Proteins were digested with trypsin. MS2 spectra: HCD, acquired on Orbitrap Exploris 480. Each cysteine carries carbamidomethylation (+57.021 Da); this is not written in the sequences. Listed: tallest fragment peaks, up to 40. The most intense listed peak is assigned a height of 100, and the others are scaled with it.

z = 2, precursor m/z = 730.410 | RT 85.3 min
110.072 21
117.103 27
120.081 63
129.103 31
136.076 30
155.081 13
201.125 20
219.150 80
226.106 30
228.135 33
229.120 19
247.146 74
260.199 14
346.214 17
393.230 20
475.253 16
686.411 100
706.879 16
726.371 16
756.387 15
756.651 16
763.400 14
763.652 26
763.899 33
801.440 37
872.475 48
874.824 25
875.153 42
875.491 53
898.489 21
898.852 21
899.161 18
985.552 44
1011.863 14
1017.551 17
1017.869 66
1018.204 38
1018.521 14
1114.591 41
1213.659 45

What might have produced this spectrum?
FVVELADPTVELK - 0.99

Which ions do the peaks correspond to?
* 260.199 = y2
* 686.411 = y6
* 801.440 = y7
* 872.475 = y8
* 985.552 = y9
* 1114.591 = y10
* 1213.659 = y11
* 247.146 = b2
* 346.214 = b3
* 475.253 = b4
* 129.103 = y1-H2O
* 756.387 = b7-H2O
* 219.150 = a2
* 201.125 = int TV
* 229.120 = int VE
* 120.081 = imm F

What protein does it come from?
Myosin-binding protein C, slow-type (MYBPC1, A0A803SP25, Anolis carolinensis), residues 300 to 312; it is shared, with other genes numbering 1.

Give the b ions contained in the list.
b2, b3 and b4.